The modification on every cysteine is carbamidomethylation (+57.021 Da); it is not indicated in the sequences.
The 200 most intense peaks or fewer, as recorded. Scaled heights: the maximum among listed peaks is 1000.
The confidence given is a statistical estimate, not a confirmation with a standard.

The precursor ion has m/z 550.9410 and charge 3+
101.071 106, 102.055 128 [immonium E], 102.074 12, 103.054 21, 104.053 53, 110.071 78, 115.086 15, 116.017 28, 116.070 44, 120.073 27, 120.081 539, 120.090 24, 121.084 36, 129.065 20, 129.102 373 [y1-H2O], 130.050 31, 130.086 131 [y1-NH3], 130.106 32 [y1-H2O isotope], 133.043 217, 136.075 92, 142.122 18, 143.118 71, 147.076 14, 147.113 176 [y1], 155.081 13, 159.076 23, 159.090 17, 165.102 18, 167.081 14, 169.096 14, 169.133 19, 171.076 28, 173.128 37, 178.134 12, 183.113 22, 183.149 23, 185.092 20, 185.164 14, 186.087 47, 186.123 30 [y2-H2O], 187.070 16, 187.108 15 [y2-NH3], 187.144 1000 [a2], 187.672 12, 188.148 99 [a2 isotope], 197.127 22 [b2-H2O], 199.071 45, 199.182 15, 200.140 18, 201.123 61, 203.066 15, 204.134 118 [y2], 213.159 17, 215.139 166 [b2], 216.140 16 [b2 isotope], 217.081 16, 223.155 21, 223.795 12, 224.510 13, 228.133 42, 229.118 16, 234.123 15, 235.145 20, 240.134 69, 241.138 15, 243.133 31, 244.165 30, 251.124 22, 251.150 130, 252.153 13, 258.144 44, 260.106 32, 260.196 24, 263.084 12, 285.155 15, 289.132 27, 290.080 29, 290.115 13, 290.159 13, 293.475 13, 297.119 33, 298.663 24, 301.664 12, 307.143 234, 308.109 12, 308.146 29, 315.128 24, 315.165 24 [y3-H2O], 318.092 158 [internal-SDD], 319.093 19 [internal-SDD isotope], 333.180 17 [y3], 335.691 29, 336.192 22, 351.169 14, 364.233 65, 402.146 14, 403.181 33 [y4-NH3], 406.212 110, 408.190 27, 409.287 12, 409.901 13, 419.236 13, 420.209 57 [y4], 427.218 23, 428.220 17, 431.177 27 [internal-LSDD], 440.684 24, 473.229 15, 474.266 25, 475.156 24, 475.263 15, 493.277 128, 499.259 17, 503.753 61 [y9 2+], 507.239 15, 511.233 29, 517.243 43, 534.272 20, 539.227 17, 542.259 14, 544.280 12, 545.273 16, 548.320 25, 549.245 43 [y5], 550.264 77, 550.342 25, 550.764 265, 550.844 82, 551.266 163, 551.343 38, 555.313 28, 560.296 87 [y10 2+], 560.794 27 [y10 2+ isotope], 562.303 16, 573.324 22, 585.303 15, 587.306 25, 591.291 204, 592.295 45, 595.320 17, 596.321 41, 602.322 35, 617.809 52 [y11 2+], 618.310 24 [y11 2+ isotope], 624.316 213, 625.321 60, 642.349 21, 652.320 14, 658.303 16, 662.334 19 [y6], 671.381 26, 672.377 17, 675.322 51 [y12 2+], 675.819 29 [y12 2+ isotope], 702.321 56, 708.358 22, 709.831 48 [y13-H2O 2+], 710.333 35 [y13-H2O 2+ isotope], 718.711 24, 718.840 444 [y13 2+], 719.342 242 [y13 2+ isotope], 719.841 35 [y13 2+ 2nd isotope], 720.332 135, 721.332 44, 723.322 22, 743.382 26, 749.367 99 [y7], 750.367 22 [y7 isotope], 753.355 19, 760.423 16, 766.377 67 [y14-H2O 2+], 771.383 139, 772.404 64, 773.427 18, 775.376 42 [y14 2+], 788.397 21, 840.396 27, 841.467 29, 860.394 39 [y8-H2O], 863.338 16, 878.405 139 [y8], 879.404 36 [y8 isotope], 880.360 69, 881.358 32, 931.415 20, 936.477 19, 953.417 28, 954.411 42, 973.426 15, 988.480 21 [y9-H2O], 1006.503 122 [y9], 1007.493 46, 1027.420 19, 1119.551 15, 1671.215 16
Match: TLSDDIKESLESEGK [very strong]
PTMs: none
Molecular formula: C68H115N17O30
Calculated monoisotopic mass: 1649.7996 Da
Mass error: +1.0 ppm
Backbone bonds with an ion: 14 of 14
Protein's organism: Homo sapiens
Precursor neutral mass: 1649.801 Da
Order not fixed by the main ion series: none
Another precursor seems to contribute: LHLEMFCEGQVCK (3+), giving b2 251.15, y2 307.14, b3 364.23, y3 406.21, b4 493.28, y4 534.27, y5 591.29, b5 624.32, y6 720.33, b6 771.38, y7 880.36, b7 931.42

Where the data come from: This one is from Homo sapiens. Protein cleavage by trypsin. Fragmentation: HCD.